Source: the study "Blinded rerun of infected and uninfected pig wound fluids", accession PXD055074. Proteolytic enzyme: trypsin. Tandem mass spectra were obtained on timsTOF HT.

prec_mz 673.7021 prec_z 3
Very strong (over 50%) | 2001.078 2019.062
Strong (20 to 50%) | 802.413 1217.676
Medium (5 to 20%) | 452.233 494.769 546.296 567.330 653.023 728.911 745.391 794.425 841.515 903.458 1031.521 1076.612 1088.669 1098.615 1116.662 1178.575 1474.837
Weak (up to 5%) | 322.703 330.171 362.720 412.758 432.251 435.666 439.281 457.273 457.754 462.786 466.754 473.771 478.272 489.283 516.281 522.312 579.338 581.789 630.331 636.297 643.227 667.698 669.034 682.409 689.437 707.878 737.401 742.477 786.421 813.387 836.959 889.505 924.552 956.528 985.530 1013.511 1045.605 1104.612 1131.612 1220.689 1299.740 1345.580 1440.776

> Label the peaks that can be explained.
b7-H2O++ at 362.720; y4 at 432.251; y10++ at 452.233; b4 at 457.273; y5 at 489.283; y6 at 546.296; y14-H2O++ at 630.331; p-H2O+++ at 667.698; b15++ at 737.401; y8 at 745.391; b17++ at 794.425; y9 at 802.413; y18-H2O++ at 836.959; b8 at 841.515; y10 at 903.458; y12-H2O at 1013.511; y12 at 1031.521; b10 at 1045.605; b11-H2O at 1098.615; y13 at 1178.575; b12 at 1217.676

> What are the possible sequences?
[Acetyl]-ASKKTIAVFGATGAQGGSVAR
Conf.: firm, 98%
Other candidates: none

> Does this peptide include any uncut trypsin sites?
No cut occurred after K3 and K4, so the count is 2.

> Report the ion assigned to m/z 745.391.
m/z 745.391 is y8: the last 8 residues (AQGGSVAR), charge 1+.

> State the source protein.
NmrA-like family domain-containing protein 1 (LOC110256379, A0A8D1A0W0), residues 2 to 22; it is shared, with other genes numbering 1.

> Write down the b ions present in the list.
b4, b8, b10, b12, b15 and b17.